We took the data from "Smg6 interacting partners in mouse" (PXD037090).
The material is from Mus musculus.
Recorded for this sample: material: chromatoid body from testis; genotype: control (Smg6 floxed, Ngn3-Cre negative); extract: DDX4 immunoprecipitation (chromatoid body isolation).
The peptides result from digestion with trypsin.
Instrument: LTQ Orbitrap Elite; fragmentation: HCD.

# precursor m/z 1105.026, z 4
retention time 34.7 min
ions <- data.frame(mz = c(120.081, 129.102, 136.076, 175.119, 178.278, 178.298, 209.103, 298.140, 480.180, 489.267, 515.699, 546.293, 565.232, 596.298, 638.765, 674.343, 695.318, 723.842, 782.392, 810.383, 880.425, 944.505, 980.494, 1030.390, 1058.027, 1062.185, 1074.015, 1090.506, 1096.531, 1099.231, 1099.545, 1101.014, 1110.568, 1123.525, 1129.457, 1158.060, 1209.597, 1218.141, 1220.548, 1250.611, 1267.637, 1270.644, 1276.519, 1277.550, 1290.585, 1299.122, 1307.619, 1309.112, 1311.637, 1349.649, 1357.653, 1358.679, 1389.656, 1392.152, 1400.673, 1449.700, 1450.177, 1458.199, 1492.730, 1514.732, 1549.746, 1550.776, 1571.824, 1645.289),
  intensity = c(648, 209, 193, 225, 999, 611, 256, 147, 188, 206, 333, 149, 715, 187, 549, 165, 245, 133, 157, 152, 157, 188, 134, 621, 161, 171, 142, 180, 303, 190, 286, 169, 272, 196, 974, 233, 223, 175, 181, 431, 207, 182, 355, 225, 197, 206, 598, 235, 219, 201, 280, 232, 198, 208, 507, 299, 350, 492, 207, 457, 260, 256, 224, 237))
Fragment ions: 1129.46 b10, 565.23 b10^2, 120.08 F immonium, 1030.39 b9, 1307.62 y23^2, 638.77 b11^2, 1400.67 y25^2, 1458.20 y26^2, 1514.73 y27^2, 1250.61 y22^2, 1276.52 b11, 515.70 b9^2, 1449.70 y26-17^2, 1549.75 y13, 695.32 b12^2, 1158.06 y20^2, 175.12 y1, 1392.15 y25-17^2, 1492.73 y12, 489.27 int FLLD, 1299.12 y23-17^2, 136.08 Y immonium, 480.18 b8^2, 674.34 y5, 1058.03 y18^2, 546.29 y4
Sequence: C(+57.02)HQSTETDAVFLLDSVNGQAESLDHLGSQYQQALQEIER (prob. 0.90)
Modifications: carbamidomethylation on C1
Molecular formula: C186H290N54O69S
Explained intensity: 52%
Backbone bonds with an ion: 16 of 38
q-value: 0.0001
Organism: Mus musculus
Measured neutral mass: 4416.075 Da